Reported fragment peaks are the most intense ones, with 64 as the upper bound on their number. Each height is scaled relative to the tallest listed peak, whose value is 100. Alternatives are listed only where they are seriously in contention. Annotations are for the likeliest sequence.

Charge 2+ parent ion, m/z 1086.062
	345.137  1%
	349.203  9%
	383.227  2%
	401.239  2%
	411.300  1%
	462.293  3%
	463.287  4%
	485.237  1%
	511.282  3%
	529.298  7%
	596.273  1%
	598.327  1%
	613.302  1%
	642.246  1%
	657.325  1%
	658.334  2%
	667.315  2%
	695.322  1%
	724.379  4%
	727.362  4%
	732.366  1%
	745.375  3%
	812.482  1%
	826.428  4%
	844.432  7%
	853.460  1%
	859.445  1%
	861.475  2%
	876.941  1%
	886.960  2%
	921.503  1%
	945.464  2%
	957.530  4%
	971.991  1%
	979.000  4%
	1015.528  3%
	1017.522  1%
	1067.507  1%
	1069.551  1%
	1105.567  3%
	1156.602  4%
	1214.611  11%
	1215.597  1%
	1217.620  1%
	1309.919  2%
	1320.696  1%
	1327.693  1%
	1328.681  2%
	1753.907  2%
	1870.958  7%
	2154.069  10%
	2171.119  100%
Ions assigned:
ion	m/z
y_3+	349.203
b_4-H2O+	383.227
b_4+	401.239
y_4+	462.293
b_5-H2O+	511.282
b_5+	529.298
b_6-H2O+	598.327
y_6+	724.379
b_7-H2O+	727.362
b_7+	745.375
b_8-H2O+	826.428
b_8+	844.432
y_15-H2O++	876.941
b_9+	957.530
y_17++	979.000
y_8+	1015.528
b_11+	1156.602
y_10+	1214.611
y_11+	1327.693
p+	2171.119
Ranked matches:
1. TLSVQSEVLQAYQDFITTK [99%]
Modified residues: none
Formula: C97H155N23O33
Intensity explained: 74%
Bond coverage: 10 of 18
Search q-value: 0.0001
Protein: Outer membrane protein, cobalt-zinc-cadmium efflux system (SAMN05444388_10747, A0A1M5QJG1)
Measured neutral mass: 2170.109 Da

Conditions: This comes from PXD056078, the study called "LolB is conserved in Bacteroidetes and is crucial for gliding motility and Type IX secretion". Sample from Flavobacterium johnsoniae. Digested with trypsin. Data were collected on timsTOF Pro.